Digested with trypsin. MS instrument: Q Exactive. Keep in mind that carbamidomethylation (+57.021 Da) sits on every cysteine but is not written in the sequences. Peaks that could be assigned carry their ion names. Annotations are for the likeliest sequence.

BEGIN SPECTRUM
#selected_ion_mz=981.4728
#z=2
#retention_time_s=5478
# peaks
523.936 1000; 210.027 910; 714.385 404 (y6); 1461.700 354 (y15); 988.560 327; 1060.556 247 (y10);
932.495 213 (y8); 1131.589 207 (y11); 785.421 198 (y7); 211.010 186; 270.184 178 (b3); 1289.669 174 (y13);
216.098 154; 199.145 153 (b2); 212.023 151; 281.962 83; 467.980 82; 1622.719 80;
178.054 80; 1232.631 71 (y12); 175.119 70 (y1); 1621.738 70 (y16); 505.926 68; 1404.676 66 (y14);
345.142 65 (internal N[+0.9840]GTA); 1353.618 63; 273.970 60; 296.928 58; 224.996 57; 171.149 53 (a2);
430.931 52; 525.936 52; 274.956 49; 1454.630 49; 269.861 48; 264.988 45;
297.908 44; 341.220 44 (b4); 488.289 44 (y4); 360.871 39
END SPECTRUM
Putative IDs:
1. VVAACGN[+0.9840]GTAGAFAPEALER 0.99
Formula: C83H132N24O29S
Precursor mass error: -0.1 ppm
Share of listed intensity explained: 41%
Cleavages seen: 14 of 19
Precursor neutral mass: 1960.931 Da
Residues whose order the peaks leave open: G11-A12, P15-E16, A17-E19